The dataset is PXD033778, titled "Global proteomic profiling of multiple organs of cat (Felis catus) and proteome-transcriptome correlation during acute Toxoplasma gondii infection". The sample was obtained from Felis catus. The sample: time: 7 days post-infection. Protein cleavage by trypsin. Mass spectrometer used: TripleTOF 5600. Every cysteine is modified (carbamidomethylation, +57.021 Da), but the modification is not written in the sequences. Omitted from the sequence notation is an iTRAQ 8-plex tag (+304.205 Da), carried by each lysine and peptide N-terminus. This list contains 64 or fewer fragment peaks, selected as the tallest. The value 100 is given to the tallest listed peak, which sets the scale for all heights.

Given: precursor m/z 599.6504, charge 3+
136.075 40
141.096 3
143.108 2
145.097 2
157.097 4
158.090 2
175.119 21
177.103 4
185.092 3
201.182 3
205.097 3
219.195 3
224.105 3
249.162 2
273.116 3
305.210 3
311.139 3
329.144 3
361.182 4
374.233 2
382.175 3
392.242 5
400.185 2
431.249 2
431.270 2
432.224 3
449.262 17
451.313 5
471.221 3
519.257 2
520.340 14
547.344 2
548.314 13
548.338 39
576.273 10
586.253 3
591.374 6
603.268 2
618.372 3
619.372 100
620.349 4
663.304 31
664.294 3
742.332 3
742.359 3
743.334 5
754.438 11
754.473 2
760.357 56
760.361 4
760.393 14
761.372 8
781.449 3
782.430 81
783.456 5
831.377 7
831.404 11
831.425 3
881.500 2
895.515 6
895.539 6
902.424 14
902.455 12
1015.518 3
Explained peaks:
Imm-Y: 136.08
internal-GV: 157.10
y1-NH3: 158.09
y1: 175.12
internal-PS: 185.09
y2-NH3: 273.12
tag ion: 305.21
internal-PSGS: 329.14
y3: 361.18
b1: 392.24
internal-PSGSA: 400.19
b2-H2O: 431.25
y4: 432.22
b2: 449.26
internal-PSGSAA: 471.22
y5: 519.26
a3: 520.34
b3: 548.34
y6: 576.27
a4: 591.37
b4: 619.37
y7: 663.30
y8-H2O: 742.36
y8-NH3: 743.33
a5: 754.44
y8: 760.36
b5: 782.43
y9: 831.40
b6: 895.52
y10: 902.42
y11: 1015.52
Putative peptide: SGVAYIAAPSGSAADR - 0.99
Mods: only the fixed ones
Elemental formula: C70[13C]7H125N22[15N]O26
Monoisotopic mass: 1795.9371 Da
Intensity explained: 78%
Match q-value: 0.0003
Protein match: Bifunctional purine biosynthesis protein ATIC (ATIC, A0ABI7ZRX7)
Protein's organism: Felis catus
Neutral mass: 1795.929 Da